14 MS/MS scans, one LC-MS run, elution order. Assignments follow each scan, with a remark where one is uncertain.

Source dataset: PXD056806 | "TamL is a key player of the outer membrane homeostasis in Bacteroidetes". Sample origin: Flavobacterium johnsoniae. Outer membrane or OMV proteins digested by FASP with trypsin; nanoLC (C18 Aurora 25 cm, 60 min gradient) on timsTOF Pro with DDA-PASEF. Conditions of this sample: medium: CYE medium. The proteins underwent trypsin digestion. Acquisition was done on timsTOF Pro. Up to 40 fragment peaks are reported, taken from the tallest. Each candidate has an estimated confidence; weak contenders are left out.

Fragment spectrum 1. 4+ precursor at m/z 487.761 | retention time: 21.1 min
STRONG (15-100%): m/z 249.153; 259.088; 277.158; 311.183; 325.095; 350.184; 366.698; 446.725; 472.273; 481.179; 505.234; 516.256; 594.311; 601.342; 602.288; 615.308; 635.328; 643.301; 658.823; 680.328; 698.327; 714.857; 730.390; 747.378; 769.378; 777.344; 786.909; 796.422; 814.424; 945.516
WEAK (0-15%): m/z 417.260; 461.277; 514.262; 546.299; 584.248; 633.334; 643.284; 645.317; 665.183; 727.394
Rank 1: YLVQKEEISQPSENRK - near certain
Protein match: DUF4292 domain-containing protein (SAMN05444388_101880, A0A1M5HJ96)
Annotated peaks:
730.390	y6+
786.909	y13++
594.311	y10++
658.823	y11++
277.158	b2+
546.299	y4+
633.334	y5+
417.260	y3+

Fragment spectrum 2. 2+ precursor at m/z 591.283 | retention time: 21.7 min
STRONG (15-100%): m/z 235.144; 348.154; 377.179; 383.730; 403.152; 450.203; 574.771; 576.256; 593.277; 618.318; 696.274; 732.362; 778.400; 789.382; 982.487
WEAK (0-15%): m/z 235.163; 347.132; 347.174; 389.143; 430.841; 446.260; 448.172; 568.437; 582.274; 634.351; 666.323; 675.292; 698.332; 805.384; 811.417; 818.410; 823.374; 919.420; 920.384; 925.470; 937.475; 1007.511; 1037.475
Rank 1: GSTFGNSQDLR - very likely
Annotated peaks:
789.382	y7+
618.318	y5+
732.362	y6+
450.203	b5+
582.274	prec-H2O++
919.420	y8-NH3+

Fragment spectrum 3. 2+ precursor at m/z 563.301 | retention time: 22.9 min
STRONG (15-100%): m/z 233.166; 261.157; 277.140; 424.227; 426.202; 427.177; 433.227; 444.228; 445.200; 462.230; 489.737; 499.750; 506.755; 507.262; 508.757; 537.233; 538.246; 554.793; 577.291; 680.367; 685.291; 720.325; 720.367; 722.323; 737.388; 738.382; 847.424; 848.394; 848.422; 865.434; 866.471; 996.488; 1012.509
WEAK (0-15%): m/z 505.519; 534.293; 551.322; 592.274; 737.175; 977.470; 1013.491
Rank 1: IFQGEKFEK - near certain
Annotated peaks:
865.434	y7+
737.388	y6+
848.422	y7-NH3+
233.166	a2+
1012.509	y8+
554.793	prec-NH3++
261.157	b2+
433.227	y7++
720.367	y6-NH3+
847.424	y7-H2O+
506.755	y8++
424.227	y7-H2O++
680.367	y5+
534.293	y4-NH3+
551.322	y4+

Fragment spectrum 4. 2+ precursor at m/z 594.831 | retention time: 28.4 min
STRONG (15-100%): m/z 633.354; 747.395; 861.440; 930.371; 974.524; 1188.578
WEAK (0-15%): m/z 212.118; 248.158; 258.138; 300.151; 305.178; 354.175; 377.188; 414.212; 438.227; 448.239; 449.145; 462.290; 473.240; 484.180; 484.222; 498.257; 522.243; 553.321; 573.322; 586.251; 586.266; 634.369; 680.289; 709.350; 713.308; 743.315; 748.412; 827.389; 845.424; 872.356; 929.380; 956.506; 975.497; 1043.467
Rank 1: TILNNGNTITK - near certain
Protein match: T9SS type A sorting domain-containing protein (Fjoh_3108, A5FF99)
Annotated peaks:
974.524	y9+
861.440	y8+
747.395	y7+
633.354	y6+
956.506	y9-H2O+
462.290	y4+
248.158	y2+

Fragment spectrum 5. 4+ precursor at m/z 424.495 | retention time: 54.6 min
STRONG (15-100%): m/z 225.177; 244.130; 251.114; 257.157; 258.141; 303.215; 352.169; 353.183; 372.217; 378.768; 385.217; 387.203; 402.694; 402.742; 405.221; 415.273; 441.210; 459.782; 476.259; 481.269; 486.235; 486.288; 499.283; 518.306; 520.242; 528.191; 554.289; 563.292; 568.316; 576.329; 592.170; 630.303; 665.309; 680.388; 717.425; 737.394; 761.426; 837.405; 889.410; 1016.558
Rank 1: KFEDKLAALYIQQK - toss-up
Annotated peaks:
761.426	b6+
520.242	b4+
258.141	y2-NH3+
387.203	b3-H2O+
385.217	y3-H2O+
499.283	y4-NH3+
1016.558	b9+

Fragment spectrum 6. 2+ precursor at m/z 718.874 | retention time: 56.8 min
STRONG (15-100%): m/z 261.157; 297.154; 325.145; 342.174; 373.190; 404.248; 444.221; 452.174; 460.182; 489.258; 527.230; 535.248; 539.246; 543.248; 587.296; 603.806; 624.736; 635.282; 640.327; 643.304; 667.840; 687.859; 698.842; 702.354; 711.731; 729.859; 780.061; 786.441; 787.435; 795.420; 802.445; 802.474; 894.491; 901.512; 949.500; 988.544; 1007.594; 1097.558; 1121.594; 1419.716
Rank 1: NNSNLVLDYGISK - very likely
Annotated peaks:
795.420	y7+
543.248	b5+
404.248	y4+
894.491	y8+

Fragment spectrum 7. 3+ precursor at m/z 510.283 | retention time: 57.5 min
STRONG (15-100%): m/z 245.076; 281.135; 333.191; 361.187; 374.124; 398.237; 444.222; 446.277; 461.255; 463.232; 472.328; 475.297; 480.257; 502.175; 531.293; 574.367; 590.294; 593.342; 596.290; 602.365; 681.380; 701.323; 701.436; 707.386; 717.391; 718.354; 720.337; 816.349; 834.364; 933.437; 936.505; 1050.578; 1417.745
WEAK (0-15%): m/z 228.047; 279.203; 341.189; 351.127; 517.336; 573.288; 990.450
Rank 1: RHQSSLINLFGTR - very likely
Protein match: Iron complex outermembrane recepter protein (SAMN05444388_105210, A0A1M5P2F0)
Annotated peaks:
707.386	y6+
480.257	y4+
333.191	y3+
593.342	y5+
596.290	b5+
936.505	b8+
463.232	y4-NH3+

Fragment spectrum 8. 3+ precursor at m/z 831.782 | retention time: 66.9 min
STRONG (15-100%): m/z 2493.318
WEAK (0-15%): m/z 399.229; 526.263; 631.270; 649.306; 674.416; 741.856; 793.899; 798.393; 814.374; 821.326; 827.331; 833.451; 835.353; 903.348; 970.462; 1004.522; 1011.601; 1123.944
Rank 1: TREEDPNKVNGEIEAPILIIDK - toss-up
Annotated peaks:
2493.318	prec+
741.856	b13++
631.270	b5+
526.263	b9-H2O++
1011.601	y9+
970.462	b8+

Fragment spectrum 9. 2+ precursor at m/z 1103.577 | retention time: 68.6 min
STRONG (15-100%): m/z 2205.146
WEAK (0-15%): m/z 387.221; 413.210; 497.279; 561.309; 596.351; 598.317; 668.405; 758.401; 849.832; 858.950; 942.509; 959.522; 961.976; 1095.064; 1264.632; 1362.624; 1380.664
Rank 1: SIVLAETLDEANDKFLANDK - toss-up
Annotated peaks:
1095.064	prec-NH3++
942.509	b9+
1362.624	y12-NH3+
1264.632	y11+

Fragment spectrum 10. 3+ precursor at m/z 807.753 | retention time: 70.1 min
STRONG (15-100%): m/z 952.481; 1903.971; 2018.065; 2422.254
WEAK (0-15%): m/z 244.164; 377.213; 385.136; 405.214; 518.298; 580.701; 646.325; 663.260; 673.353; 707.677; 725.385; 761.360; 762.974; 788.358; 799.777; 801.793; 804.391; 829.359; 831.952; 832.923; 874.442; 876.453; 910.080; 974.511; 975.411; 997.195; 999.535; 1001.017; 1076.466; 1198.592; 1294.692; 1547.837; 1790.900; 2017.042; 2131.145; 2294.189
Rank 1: GAYLIIEHTEALHVIDVNSGNR - very likely
Annotated peaks:
1903.971	y17+
952.481	y17++
2017.042	y18+
518.298	b5+
1790.900	y16+
1294.692	y12+
1547.837	b14+
761.360	y7+
874.442	y8+
405.214	b4+
646.325	y6+
1198.592	b11+

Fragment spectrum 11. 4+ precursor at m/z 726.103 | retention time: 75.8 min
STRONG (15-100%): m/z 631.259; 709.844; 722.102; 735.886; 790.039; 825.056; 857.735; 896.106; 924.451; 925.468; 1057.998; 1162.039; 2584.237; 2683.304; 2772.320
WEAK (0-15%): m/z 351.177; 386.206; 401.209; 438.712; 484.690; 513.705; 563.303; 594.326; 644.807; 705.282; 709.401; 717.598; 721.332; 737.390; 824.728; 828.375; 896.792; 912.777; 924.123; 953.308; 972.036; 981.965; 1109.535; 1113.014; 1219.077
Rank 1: MSVLNQNHNMFDEHTVLETVLMGNK - very likely
Annotated peaks:
2683.304	y23+
2584.237	b22+
924.451	b8+
735.886	y13++
1057.998	y18++
1162.039	b20-NH3++
924.123	y24+++
594.326	y11-NH3++

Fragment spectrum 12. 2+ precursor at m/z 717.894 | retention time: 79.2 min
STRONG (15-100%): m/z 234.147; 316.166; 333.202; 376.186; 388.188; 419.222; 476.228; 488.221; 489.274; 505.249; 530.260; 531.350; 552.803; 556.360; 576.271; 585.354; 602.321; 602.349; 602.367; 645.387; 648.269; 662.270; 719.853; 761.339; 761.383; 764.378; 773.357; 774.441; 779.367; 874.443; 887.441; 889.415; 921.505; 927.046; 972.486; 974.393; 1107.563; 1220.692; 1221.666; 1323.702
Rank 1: ITLADFENIIASK - near certain
Protein match: tRNA pseudouridine synthase A (truA, A5FAV0)
Annotated peaks:
645.387	y6+
1107.563	y10+
234.147	y2+
921.505	y8+
531.350	y5+
602.321	y11-NH3++
774.441	y7+

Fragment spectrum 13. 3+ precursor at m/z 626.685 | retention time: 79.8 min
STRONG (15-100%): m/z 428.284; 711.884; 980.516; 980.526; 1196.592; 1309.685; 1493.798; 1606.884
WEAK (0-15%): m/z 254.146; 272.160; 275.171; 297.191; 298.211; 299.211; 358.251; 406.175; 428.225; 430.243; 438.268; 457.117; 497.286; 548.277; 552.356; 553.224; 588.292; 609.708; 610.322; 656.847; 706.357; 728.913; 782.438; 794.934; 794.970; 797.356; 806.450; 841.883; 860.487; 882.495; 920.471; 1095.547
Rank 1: GTILAIITDPFGKFEQK - near certain
Annotated peaks:
1493.798	y13+
1606.884	y14+
1196.592	y10+
1309.685	y11+
711.884	y12++
980.516	y8+
438.268	b5-H2O+
706.357	internal PFGKFE
1095.547	y9+
275.171	y2+
272.160	b3+
298.211	internal ILA
794.934	y14-H2O++
430.243	internal PFGK
728.913	b14-H2O++
860.487	y15++
548.277	y9++

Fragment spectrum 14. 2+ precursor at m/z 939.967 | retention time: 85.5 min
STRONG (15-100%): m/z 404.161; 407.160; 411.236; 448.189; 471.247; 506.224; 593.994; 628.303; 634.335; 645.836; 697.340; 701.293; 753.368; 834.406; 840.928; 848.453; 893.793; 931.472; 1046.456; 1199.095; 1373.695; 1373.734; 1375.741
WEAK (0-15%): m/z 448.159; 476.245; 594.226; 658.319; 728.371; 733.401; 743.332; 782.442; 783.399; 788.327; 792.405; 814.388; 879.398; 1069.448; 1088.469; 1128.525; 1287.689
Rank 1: DQYVSFFQLLDQFTK - toss-up
Annotated peaks:
407.160	b3+
506.224	b4+
1373.695	y11+
931.472	prec-NH3++
728.371	y12-NH3++
1128.525	b9+
733.401	y6-H2O+